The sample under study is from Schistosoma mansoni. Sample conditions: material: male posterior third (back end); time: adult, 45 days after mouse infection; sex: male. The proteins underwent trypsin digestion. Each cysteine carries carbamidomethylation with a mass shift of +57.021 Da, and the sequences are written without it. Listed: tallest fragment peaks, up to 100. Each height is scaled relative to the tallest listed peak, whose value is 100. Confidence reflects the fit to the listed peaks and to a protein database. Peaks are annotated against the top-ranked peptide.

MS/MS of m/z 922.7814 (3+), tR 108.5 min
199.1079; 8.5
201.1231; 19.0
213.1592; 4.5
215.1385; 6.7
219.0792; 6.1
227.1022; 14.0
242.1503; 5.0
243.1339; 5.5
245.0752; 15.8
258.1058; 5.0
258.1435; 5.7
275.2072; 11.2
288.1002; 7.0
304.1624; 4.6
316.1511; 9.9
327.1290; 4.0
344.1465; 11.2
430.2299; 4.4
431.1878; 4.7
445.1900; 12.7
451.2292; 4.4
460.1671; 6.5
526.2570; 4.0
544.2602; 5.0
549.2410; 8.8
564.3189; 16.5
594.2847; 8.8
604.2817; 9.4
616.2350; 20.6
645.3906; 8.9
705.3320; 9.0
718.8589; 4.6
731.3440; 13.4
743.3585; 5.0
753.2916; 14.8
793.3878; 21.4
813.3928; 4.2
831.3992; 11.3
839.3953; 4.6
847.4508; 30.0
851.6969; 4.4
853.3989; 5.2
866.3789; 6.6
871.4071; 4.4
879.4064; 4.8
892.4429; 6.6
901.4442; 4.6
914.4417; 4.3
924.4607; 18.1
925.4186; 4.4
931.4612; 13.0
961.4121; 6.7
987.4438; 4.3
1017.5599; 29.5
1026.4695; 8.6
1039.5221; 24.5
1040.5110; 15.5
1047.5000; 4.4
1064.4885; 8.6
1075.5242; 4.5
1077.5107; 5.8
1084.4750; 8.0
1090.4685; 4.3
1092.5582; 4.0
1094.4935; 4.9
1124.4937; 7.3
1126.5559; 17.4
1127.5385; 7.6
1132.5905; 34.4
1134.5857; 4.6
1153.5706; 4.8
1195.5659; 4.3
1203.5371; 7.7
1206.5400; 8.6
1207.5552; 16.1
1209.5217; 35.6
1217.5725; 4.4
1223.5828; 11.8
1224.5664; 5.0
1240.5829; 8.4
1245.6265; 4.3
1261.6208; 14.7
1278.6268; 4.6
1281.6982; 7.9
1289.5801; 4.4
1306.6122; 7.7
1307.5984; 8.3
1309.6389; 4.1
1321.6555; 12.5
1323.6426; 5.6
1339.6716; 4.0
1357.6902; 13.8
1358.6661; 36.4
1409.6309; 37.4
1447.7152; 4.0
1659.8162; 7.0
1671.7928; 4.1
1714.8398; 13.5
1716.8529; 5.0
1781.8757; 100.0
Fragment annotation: b12+ (1409.63); y7+ (847.45); y9+ (1017.56); b2+ (201.12); y12+ (1357.69); b8+ (931.46); b4+ (445.19); y2+ (275.21); int. VDE (344.15); b3+ (316.15); b10++ (604.28); y5+ (645.39); b15-H2O++ (866.38); int. SDEQ (460.17); int. GLS (258.14); b5+ (544.26); y21-NH3++ (1217.57); y12-H2O+ (1339.67); b5-H2O+ (526.26)
Proposed sequence: TVDEVLHHFESDPENGLSDEQIKK, 0.90
Modifications: none | Formula: C119H184N32O44 | Precursor mass error: +2.9 ppm | Intensity explained: 23% | Cleavages seen: 11 of 23 | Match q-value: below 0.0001 | Residues whose order the peaks leave open: T1-V2, L6-H8, F9-E10, S11-D12, P13-N15, G16-L17, S18-D19, E20-I22